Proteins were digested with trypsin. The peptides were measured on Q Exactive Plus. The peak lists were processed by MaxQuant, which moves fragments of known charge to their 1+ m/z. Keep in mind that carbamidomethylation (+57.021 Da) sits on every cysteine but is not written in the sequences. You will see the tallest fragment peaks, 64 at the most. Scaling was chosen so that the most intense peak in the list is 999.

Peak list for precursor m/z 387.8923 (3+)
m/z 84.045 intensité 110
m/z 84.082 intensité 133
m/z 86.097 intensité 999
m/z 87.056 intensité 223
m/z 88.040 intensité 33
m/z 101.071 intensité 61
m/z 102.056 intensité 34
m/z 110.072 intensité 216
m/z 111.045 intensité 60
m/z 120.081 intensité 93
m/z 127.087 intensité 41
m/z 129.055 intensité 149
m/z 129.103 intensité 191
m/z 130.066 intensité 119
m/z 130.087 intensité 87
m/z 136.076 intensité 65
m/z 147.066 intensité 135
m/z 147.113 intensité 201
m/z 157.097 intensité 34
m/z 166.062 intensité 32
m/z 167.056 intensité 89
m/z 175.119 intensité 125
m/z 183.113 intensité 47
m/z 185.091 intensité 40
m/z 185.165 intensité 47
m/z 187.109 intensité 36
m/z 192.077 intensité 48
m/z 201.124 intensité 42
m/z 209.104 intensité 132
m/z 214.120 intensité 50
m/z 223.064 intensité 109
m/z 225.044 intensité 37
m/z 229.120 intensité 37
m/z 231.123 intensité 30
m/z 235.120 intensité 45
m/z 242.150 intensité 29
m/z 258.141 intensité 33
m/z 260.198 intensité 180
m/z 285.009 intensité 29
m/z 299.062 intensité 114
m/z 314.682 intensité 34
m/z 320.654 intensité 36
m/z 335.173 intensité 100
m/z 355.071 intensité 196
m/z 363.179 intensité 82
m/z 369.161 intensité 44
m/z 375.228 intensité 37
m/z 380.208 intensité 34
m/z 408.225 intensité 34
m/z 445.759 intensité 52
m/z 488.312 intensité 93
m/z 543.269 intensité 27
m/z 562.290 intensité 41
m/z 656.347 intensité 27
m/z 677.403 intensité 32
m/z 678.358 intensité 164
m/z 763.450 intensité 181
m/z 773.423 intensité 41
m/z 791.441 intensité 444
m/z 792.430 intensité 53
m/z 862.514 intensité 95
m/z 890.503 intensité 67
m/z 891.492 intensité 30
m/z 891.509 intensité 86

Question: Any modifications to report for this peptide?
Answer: No, nothing to report.

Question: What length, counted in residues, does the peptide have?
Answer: Peptide length = 11 residues.

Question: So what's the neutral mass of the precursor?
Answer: M = (m/z − 1.00728) × 3 = 1160.655 Da.

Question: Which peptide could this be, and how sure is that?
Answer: AHPGPTLLDIK
Conf.: secure

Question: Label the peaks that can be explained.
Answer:
84.082 → K-NH3 immonium
86.097 → L/I immonium
88.040 → D immonium
110.072 → H immonium
129.103 → y(1)-H2O
130.087 → y(1)-NH3
147.113 → y(1)
209.104 → b(2)
260.198 → y(2)
363.179 → b(4)
375.228 → y(3)
488.312 → y(4)
543.269 → b(6)-H2O

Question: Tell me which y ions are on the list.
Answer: y1, y2, y3 and y4.